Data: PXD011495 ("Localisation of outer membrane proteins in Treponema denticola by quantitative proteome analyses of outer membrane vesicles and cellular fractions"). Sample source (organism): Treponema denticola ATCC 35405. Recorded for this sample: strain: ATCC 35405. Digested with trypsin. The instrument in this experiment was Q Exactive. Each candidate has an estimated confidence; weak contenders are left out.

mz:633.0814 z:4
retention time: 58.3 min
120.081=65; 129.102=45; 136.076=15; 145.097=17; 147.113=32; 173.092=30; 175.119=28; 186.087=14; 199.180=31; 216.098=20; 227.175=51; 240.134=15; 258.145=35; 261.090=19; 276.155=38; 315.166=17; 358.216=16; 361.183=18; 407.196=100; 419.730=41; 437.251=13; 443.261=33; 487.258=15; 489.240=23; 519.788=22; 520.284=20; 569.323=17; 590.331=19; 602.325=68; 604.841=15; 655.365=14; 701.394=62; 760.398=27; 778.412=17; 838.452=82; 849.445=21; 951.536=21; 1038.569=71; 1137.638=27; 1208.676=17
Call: KSQVFSTAADGQTAVSIHVLQGER (prob. 0.99)
Formula: C108H177N33O37; Intensity explained: 78%; Cleavages seen: 15 of 23; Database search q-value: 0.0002; From protein: Chaperone protein DnaK (dnaK, Q73Q16); Measured neutral mass: 2528.296 Da; Order not shown by the fragments: K1-V4, S6-T7, A9-Q12, G22-E23
Fragment annotation: {"120.081": "imm. F", "145.097": "internal TA-CO", "173.092": "internal TA", "175.119": "y1", "186.087": "internal GQ", "216.098": "internal SQ", "240.134": "internal AVS-H2O", "258.145": "internal AVS", "315.166": "internal SQV", "361.183": "y3", "407.196": "internal FSTA", "419.730": "y7^2", "437.251": "internal VSIH", "443.261": "b4", "489.240": "y4", "519.788": "y9^2", "569.323": "y10^2", "590.331": "b5", "602.325": "y5", "604.841": "y11^2", "655.365": "y12^2", "701.394": "y6", "760.398": "b7-H2O", "778.412": "b7", "838.452": "y7", "849.445": "b8", "951.536": "y8", "1038.569": "y9", "1137.638": "y10", "1208.676": "y11"}